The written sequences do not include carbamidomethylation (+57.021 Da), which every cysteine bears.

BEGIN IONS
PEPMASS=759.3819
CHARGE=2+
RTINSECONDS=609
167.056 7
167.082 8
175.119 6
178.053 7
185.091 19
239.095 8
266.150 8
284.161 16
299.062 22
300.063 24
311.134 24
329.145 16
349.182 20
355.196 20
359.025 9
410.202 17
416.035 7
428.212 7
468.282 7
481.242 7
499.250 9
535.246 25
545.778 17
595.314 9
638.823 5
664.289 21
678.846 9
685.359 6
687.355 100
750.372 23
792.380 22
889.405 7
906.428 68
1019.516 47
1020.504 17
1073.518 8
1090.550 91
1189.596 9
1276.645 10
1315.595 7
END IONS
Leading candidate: GSPSVAINKEGESSR
Confidence: 99%
Molecular formula: C61H104N20O25 | Calculated mass: 1516.7481 Da | Mass error: +0.7 ppm | Intensity explained: 84% | Organism: Homo sapiens | Measured neutral mass: 1516.749 Da | Residues the ladder does not order: G1-S2, G11-E12
Fragment matches:
687.355	y13^2
1090.550	y10
906.428	y8
1019.516	y9
535.246	y5
311.134	b4-H2O
750.372	precursor-H2O^2
792.380	y7
664.289	y6
349.182	y3
355.196	internal PSVA
185.091	internal SP
410.202	b5-H2O
545.778	y10^2
284.161	internal PSV
329.145	b4
1276.645	y12
678.846	y13-NH3^2
499.250	b6
595.314	y11^2
266.150	internal PSV-H2O
1073.518	y10-NH3
167.082	internal SP-H2O
889.405	y8-NH3
428.212	b5
468.282	internal PSVAI
481.242	b6-H2O
175.119	y1
638.823	y12^2

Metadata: The origin of the sample is Homo sapiens. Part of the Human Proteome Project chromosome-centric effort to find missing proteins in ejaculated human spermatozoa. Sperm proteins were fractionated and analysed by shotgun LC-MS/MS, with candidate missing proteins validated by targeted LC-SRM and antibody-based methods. The digest was prepared with trypsin. Which fragmentation method? HCD.